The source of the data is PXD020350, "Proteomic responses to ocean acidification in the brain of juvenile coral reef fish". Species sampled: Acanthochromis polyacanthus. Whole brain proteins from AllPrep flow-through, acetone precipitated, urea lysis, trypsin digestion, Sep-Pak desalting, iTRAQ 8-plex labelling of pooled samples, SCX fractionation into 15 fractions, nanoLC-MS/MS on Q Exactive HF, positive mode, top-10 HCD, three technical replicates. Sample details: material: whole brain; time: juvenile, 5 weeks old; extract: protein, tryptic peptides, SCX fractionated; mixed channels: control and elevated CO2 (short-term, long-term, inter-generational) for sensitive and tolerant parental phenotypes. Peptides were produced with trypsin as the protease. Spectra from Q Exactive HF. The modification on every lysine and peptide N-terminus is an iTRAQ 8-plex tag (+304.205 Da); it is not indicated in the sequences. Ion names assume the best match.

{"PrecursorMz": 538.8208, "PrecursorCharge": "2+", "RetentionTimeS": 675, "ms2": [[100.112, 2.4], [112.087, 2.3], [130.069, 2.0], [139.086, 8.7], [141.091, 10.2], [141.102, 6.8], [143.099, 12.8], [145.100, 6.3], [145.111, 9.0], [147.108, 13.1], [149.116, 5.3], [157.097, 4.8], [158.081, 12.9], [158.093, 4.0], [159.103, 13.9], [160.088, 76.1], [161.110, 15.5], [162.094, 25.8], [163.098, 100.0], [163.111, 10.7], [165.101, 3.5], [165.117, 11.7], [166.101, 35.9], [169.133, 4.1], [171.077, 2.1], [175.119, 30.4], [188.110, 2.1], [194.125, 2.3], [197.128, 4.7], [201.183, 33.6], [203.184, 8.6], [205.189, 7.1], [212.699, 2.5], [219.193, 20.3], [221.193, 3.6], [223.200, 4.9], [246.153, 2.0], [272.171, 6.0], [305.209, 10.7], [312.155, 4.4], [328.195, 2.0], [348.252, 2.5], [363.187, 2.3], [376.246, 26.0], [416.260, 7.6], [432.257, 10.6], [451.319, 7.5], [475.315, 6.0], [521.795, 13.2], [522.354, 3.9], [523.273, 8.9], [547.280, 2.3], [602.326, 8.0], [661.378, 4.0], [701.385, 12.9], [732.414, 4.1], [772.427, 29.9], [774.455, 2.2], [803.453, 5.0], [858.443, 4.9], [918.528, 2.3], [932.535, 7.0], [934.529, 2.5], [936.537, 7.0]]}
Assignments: 112.087 is imm R-NH3 | 158.093 is y1-NH3 | 175.119 is y1 | 305.209 is tag ion | 328.195 is y3-NH3 | 348.252 is a1 | 376.246 is b1 | 416.260 is y4 | 475.315 is b2 | 602.326 is y6 | 661.378 is b4 | 701.385 is y7 | 732.414 is b5 | 803.453 is b6
Call: AVGEAAVR
How sure: near certain
Molecular formula: C39[13C]7H81N14[15N]O14
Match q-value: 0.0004
From protein: NADH dehydrogenase [ubiquinone] 1 alpha subcomplex subunit 9, mitochondrial (A0A3Q1EFK6)
Residues: 188-195
Organism: Acanthochromis polyacanthus
Neutral mass: 1075.627 Da